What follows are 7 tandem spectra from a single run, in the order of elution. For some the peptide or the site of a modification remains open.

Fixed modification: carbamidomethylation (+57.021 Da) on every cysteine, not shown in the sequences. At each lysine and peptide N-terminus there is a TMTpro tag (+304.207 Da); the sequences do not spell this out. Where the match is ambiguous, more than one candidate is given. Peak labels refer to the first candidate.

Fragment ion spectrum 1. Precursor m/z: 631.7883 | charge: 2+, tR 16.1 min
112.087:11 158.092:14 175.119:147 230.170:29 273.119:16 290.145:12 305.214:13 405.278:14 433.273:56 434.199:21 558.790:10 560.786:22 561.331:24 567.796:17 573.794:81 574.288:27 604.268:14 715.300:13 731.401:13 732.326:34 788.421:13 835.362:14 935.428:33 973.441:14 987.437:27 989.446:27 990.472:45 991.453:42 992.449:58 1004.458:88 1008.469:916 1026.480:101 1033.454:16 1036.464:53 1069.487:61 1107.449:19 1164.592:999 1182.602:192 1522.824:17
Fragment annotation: 175.119 [y_1 +R], 290.145 [y_2 +D], 434.199 [y_4 +GS], 433.273 [b_1 +Q], 561.331 [b_2 +Q], 158.092 [y_1-17], 273.119 [y_2-17], 604.268 [y_6-98], 732.326 [y_7-98], 731.401 [b_4-98], 788.421 [b_5-98], 990.472 [b_7-98], 405.278 [a_1], 112.087 [imm. R-17], 305.214 [intact tag]
Match: QQS(ph)TGSDR
Probability correct: 0.60
Runners-up: QQST(ph)GSDR - 0.25

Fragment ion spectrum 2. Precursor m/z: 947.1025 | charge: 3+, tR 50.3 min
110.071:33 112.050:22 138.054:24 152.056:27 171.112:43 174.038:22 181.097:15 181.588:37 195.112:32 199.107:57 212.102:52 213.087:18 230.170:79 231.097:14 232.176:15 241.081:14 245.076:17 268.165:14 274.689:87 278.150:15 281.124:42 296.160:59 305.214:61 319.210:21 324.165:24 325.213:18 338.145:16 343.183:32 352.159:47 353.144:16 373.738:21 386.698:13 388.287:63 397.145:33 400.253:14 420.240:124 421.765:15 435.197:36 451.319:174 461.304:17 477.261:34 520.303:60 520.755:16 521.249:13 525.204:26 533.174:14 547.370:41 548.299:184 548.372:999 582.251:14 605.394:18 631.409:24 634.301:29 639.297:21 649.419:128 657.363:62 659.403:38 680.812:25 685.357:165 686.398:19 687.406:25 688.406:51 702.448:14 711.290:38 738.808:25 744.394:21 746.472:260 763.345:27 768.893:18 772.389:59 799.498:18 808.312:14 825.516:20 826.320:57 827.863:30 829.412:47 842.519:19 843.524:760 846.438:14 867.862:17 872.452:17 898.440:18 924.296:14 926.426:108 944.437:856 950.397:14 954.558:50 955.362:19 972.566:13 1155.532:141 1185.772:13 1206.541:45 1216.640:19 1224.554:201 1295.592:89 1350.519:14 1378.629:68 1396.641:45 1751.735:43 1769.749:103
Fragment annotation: 451.319 [y_1 +K], 548.372 [y_2 +P], 274.689 [y_2(2+)], 649.419 [y_3 +T], 325.213 [y_3(2+)], 746.472 [y_4 +P], 373.738 [y_4(2+)], 843.524 [y_5 +P], 972.566 [y_6 +E], 1216.640 [y_8 +ED], 420.240 [b_1 +D], 477.261 [b_2 +G], 548.299 [b_3 +A], 685.357 [b_4 +H], 343.183 [b_4(2+)], 772.389 [b_5 +S], 386.698 [b_5(2+)], 829.412 [b_6 +G], 944.437 [b_7 +D], 521.249 [b_8(2+) +P], 1155.532 [b_9 +N], 631.409 [y_3-18], 825.516 [y_5-18], 954.558 [y_6-18], 926.426 [b_7-18], 1224.554 [b_10-98], 1295.592 [b_11-98], 1396.641 [b_12-98], 738.808 [b_12-18(2+)], 763.345 [b_13-98(2+)], 827.863 [b_14-98(2+)], 1769.749 [b_15-98], 520.303 [a_3], 657.363 [a_4], 744.394 [a_5], 171.112 [internal PT-28], 181.097 [internal PT-18], 195.112 [internal PP], 199.107 [internal PT], 212.102 [internal PN], 213.087 [internal DP], 231.097 [internal TE], 245.076 [internal ED], 278.150 [internal PPT-18], 296.160 [internal PPT], 397.145 [internal HSGD], 110.071 [imm. H], 305.214 [intact tag]
Match: DGAHSGDPNS(ph)ATEEDEPPTPK
Probability correct: 0.80
Runners-up: DGAHSGDPNSAT(ph)EEDEPPTPK - 0.20

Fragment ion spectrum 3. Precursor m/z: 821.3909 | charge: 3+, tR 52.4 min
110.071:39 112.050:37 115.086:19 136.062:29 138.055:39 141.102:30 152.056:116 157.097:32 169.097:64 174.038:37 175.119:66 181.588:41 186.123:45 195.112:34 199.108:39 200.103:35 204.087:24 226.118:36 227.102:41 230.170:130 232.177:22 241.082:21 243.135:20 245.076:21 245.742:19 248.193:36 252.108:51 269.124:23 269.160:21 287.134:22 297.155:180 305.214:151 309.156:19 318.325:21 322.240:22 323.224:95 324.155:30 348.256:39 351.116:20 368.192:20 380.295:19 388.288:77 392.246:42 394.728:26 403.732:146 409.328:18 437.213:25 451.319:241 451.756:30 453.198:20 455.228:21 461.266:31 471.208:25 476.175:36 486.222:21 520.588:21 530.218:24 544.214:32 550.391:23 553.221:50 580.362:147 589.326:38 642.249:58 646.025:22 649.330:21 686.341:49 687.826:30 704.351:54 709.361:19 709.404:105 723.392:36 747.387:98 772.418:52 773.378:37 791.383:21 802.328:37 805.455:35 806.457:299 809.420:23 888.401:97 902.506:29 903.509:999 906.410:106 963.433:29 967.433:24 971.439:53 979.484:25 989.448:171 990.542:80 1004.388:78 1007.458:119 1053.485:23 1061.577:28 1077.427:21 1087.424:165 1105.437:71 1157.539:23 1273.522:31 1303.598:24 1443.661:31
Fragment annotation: 451.319 [y_1 +K], 580.362 [y_2 +E], 709.404 [y_3 +E], 806.457 [y_4 +P], 403.732 [y_4(2+)], 903.509 [y_5 +P], 990.542 [y_6 +S], 1061.577 [y_7 +A], 392.246 [b_1 +S], 802.328 [b_4 +S(ph)QD], 1004.388 [b_6 +SD], 1105.437 [b_7 +T], 1273.522 [b_9 +PA], 394.728 [y_4-18(2+)], 461.266 [b_2-98], 589.326 [b_3-98], 704.351 [b_4-98], 791.383 [b_5-98], 906.410 [b_6-98], 1007.458 [b_7-98], 1087.424 [b_7-18], 1303.598 [b_10-98], 141.102 [internal PA-28], 169.097 [internal PA], 195.112 [internal PP], 199.108 [internal TP], 200.103 [internal AQ], 227.102 [internal PE], 269.124 [internal QAS-18], 287.134 [internal QAS], 297.155 [internal PAQ], 324.155 [internal PPE], 368.192 [internal PAQA], 453.198 [internal PPEE], 455.228 [internal PAQAS], 305.214 [intact tag]
Match: SS(ph)QDSDTPAQASPPEEK
Probability correct: 0.95

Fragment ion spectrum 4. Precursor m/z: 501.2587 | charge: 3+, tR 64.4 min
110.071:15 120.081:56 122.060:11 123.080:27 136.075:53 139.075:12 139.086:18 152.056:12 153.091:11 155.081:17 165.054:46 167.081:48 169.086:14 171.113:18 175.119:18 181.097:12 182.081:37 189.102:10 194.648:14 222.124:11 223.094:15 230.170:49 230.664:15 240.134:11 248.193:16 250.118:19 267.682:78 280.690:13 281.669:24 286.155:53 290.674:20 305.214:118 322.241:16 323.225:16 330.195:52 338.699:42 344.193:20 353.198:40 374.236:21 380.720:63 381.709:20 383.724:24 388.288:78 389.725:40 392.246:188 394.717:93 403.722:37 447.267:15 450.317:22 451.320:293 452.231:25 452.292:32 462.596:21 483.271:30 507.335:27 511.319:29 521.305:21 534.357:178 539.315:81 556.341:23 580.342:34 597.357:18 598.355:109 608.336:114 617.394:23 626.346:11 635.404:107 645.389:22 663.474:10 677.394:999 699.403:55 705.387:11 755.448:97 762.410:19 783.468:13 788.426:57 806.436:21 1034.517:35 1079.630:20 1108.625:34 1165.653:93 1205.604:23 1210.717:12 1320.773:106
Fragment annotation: 451.320 [y_1 +K], 598.355 [y_2 +M(ox)], 699.403 [y_3 +T], 392.246 [b_1 +S], 539.315 [b_2 +F], 534.357 [y_2-64], 580.342 [y_2-18], 635.404 [y_3-64], 389.725 [y_4-18(2+)], 521.305 [b_2-18], 608.336 [b_3-98], 705.387 [b_4-98], 806.436 [b_5-98], 511.319 [a_2], 120.081 [imm. F], 305.214 [intact tag]
Match: SFS(ph)PTM(ox)K
Probability correct: 0.90
Runners-up: SFSPT(ph)M(ox)K - 0.05

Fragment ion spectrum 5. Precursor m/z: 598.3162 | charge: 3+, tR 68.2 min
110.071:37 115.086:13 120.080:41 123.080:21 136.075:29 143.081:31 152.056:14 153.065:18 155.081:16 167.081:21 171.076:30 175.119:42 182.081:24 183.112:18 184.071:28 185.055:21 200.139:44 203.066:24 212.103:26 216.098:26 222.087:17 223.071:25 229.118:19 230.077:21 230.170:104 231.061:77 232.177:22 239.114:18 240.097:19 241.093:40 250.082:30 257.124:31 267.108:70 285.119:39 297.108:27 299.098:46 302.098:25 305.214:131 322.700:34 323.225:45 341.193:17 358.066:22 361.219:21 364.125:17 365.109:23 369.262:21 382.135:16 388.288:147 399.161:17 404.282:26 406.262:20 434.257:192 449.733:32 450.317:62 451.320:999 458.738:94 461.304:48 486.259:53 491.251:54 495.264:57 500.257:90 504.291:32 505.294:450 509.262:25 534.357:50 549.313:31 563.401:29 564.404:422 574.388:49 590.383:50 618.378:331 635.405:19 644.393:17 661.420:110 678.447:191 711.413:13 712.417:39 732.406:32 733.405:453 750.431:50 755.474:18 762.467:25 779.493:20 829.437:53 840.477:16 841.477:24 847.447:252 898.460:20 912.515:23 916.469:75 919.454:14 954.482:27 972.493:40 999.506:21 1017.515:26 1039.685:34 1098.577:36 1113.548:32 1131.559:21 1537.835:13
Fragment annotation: 451.320 [y_1 +K], 564.404 [y_2 +L], 678.447 [y_3 +N], 779.493 [y_4 +T], 434.257 [b_1 +E], 505.294 [b_2 +A], 618.378 [b_3 +L], 733.405 [b_4 +D], 847.447 [b_5 +N], 661.420 [y_3-17], 762.467 [y_4-17], 829.437 [b_5-18], 916.469 [b_6-98], 1017.515 [b_7-98], 1131.559 [b_8-98], 406.262 [a_1], 590.383 [a_3], 216.098 [internal TN], 229.118 [internal LD], 230.077 [internal DN], 305.214 [intact tag]
Match: EALDNS(ph)TNLK
Probability correct: 0.99

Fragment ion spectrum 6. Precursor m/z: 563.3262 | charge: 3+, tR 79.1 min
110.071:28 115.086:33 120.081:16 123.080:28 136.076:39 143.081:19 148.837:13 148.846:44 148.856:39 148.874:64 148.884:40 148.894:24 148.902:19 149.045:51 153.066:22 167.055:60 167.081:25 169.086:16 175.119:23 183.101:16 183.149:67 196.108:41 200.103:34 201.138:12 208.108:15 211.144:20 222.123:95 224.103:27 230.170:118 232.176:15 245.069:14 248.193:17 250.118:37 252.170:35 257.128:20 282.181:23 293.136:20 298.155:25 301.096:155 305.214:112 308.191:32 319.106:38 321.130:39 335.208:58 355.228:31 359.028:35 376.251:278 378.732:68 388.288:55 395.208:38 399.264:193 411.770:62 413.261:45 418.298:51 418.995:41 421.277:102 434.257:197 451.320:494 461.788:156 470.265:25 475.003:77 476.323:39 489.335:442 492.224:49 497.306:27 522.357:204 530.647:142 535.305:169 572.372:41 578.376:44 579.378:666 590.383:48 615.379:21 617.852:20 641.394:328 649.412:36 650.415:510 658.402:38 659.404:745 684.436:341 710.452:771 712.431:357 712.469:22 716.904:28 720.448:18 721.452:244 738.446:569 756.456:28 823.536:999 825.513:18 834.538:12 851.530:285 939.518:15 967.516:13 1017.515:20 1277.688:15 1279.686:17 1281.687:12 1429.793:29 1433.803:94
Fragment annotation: 451.320 [y_1 +K], 522.357 [y_2 +A], 579.378 [y_3 +G], 650.415 [y_4 +A], 721.452 [y_5 +A], 834.538 [y_6 +L], 376.251 [b_1 +A], 489.335 [b_2 +I], 590.383 [b_3 +T], 967.516 [b_6 +S(ph)PL], 572.372 [b_3-18], 659.404 [b_4-98], 756.456 [b_5-98], 939.518 [a_6], 200.103 [internal AAG], 282.181 [internal PLA], 305.214 [intact tag]
Match: AITS(ph)PLAAGAK
Probability correct: 0.99

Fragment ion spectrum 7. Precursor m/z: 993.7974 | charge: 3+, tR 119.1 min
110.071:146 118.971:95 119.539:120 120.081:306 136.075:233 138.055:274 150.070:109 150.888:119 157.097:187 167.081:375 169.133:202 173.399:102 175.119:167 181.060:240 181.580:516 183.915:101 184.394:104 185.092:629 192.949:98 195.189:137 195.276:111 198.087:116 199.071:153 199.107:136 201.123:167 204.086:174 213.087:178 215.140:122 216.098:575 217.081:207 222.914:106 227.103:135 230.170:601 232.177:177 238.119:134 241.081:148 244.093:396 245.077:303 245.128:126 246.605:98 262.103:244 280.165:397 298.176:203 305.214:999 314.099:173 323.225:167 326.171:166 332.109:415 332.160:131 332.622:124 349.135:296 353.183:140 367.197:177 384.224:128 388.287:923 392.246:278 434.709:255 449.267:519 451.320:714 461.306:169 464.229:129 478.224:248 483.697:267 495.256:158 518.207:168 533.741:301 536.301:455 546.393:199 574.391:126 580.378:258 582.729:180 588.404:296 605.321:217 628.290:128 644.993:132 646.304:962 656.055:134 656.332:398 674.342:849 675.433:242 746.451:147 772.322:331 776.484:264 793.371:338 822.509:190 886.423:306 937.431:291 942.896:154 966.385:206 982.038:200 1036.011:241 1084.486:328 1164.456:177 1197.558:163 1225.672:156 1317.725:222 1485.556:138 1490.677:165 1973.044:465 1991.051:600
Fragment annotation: 262.103 [y_2 +QD], 349.135 [y_3 +S], 646.304 [y_6 +PSI], 793.371 [y_7 +F], 1225.672 [y_8 +K], 392.246 [b_1 +S], 449.267 [b_2 +G], 536.301 [b_3 +S], 244.093 [y_2-18], 245.077 [y_2-17], 332.109 [y_3-17], 628.290 [y_6-18], 605.321 [b_4-98], 772.322 [b_5-98], 280.165 [internal PSI-18], 298.176 [internal PSI], 332.160 [internal FPS], 675.433 [internal ELK], 776.484 [internal TELK], 822.509 [internal ELKF], 120.081 [imm. F], 305.214 [intact tag]
Match: SGSS(ph)S(ph)PDSEITELKFPSISQD
Probability correct: 0.90

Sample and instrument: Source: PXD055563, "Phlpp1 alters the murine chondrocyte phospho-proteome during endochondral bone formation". Source organism: Mus musculus. Sample conditions: material: chondrocytes; extract: phosphopeptide enriched (Fe-NTA); fraction: 04. Protease for the digest: trypsin. MS used: Orbitrap Fusion Lumos.